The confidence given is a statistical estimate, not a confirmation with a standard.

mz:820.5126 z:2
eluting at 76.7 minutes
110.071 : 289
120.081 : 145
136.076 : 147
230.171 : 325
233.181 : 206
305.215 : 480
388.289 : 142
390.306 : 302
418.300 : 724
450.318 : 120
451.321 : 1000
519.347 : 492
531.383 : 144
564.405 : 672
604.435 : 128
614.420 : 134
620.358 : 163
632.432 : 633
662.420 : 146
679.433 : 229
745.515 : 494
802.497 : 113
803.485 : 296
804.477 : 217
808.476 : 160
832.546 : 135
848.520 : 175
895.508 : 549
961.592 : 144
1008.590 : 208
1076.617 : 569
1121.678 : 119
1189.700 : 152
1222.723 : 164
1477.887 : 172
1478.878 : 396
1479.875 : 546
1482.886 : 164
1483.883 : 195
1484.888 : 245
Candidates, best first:
  (tmtpro)-LTLISEDIK(tmtpro) (0.99)
Modifications: a TMTpro tag on the N-terminus and a TMTpro tag on K9; Elemental formula: C62[13C]14H132N12[15N]4O22; Bond coverage: 8 of 8; Protein match: Tyrosine-protein phosphatase non-receptor type 1 (PTPN1, P18031); Residues: 142-150; Protein's organism: Homo sapiens; Observed mass: 1639.011 Da; Residues whose order the peaks leave open: none
Annotated peaks: 305.215 intact tag, 390.306 a1, 418.300 b1, 451.321 y1, 519.347 b2, 564.405 y2, 604.435 a3, 614.420 b3-H2O, 632.432 b3, 679.433 y3, 745.515 b4, 808.476 y4, 832.546 b5, 895.508 y5, 961.592 b6, 1008.590 y6, 1076.617 b7, 1121.678 y7, 1189.700 b8, 1222.723 y8

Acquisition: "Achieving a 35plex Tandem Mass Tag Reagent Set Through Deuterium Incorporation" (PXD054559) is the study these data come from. This sample is of Homo sapiens origin. Sample conditions: material: cells. The digest was prepared with trypsin. The fragments were produced by HCD.